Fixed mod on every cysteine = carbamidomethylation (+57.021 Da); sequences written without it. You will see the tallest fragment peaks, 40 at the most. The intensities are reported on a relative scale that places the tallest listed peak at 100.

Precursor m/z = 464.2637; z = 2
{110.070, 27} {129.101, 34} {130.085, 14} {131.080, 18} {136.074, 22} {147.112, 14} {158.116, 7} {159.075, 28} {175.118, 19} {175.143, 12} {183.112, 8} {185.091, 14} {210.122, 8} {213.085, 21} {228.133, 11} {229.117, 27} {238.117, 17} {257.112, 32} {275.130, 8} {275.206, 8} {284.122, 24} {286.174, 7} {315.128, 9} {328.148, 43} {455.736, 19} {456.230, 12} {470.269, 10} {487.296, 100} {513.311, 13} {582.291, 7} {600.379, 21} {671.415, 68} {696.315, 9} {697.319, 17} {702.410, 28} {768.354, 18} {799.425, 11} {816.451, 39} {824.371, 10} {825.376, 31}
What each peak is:
175.118: y1 +R
487.296: y4 +PSK
600.379: y5 +I
671.415: y6 +A
257.112: b2 +[Delta:H(2)C(2)]-TE
328.148: b3 +A
470.269: y4-NH3
229.117: a2
Interpretation: [Delta:H(2)C(2)]-TEAIPSKR (85%) or anything else (15%)
PTMs: an acetaldehyde adduct on the N-terminus; Theoretical neutral mass: 926.5185 Da; Precursor mass error: -6.1 ppm; Intensity explained: 38%; Observed mass: 926.513 Da

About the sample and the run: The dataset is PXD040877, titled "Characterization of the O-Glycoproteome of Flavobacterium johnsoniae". This sample is of Flavobacterium johnsoniae UW101 origin. Experimental condition: strain: UW101; material: soluble fraction; extract: SDS-PAGE gel bands, trypsin digest. Digestion of the proteins employed trypsin. Note that the instrument was Orbitrap Fusion Lumos.